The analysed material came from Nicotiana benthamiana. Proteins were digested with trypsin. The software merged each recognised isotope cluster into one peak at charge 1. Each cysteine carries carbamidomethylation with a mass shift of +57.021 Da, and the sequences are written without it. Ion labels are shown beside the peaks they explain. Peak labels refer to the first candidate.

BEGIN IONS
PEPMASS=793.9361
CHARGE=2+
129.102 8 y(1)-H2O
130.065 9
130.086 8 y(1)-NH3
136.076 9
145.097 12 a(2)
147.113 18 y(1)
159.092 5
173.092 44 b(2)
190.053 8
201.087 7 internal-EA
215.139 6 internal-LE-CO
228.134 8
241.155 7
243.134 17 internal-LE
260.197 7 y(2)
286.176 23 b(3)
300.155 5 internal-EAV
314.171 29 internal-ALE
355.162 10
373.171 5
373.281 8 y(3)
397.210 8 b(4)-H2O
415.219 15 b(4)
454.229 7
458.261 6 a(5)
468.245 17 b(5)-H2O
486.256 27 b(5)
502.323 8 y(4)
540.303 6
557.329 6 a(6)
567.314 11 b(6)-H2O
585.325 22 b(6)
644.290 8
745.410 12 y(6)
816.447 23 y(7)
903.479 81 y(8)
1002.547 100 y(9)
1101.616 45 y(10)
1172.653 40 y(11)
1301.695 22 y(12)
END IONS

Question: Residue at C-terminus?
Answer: The residue is lysine (K).

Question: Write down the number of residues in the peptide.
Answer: Its length is 15 residues.

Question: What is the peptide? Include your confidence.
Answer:
#1 TALEAVVSANEELIK (confidence 99%)

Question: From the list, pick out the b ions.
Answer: b2, b3, b4, b5 and b6.